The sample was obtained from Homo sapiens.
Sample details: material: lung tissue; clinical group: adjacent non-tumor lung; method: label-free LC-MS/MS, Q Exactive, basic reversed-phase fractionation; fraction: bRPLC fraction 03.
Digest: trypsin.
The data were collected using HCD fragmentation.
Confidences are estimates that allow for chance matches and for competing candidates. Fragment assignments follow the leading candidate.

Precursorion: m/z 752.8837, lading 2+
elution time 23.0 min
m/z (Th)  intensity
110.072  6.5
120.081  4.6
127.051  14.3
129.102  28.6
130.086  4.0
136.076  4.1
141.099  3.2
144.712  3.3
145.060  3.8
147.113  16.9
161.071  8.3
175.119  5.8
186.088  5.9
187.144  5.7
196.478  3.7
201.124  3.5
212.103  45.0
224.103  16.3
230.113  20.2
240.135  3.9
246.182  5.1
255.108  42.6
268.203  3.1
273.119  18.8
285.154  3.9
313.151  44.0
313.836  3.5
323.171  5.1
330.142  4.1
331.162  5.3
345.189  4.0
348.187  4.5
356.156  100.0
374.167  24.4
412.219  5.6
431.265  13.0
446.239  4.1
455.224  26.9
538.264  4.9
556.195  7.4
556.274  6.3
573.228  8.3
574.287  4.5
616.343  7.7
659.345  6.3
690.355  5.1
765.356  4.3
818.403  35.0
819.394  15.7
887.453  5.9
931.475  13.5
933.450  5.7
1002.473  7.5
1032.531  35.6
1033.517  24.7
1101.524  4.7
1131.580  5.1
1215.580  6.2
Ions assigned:
129.102	y1-H2O
130.086	y1-NH3
145.060	b1
147.113	y1
186.088	internal NA
201.124	internal TV
212.103	internal QT-H2O
230.113	internal QT
246.182	y2
255.108	b2-H2O
273.119	b2
285.154	internal NAV
356.156	b3-H2O
374.167	b3
431.265	y4
455.224	b4-H2O
556.274	b5-H2O
574.287	b5
616.343	y6
818.403	y8
931.475	y9
1032.531	y10
Assignment: [+43.0058]-TQTVTISDNANAVK
Assignment confidence: 99%
Molecular formula: C61H105N19O25
Monoisotopic mass: 1503.7529 Da
Precursor error: -0.0 ppm
Intensity explained: 63%
Bond coverage: 10 of 13
From protein: Protein 4.1 (EPB41, P11171)
Taxon: Homo sapiens
Precursor neutral mass: 1503.753 Da
Residues the ladder does not order: S7-D8, N9-A10, N11-A12